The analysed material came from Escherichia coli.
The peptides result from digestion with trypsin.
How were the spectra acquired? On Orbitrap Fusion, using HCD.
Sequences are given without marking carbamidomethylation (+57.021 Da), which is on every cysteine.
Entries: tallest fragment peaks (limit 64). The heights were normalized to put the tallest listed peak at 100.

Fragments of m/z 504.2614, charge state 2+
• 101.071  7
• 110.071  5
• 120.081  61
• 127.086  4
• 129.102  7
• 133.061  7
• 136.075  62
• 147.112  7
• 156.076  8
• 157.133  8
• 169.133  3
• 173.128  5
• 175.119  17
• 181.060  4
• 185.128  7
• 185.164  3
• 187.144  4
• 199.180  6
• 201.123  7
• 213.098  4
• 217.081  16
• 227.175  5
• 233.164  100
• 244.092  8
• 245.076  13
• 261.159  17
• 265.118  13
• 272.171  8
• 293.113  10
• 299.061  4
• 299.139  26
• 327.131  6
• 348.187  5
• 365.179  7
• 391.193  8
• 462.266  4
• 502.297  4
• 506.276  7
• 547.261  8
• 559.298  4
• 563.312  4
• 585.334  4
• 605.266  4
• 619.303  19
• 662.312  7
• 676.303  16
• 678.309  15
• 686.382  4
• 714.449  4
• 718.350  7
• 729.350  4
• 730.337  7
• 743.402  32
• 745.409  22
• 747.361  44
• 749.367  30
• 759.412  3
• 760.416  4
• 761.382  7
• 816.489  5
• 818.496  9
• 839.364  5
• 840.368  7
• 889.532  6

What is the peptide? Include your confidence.
FIQDLSER (confidence 95%)

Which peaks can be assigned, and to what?
175.119 y1 +R; 391.193 y3 +SE; 619.303 y5 +DL; 747.361 y6 +Q; 261.159 b2 +FI; 729.350 y6-H2O; 730.337 y6-NH3; 365.179 y6-H2O^2; 233.164 a2; 101.071 imm(Q); 120.081 imm(F)

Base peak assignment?
m/z 233.164 is assigned as a2, that is, the first 2 residues (FI), charge 1+, minus CO.

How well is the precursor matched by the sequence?
Expected m/z 504.2615; deviation -0.1 ppm.

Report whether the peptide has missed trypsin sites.
It has none.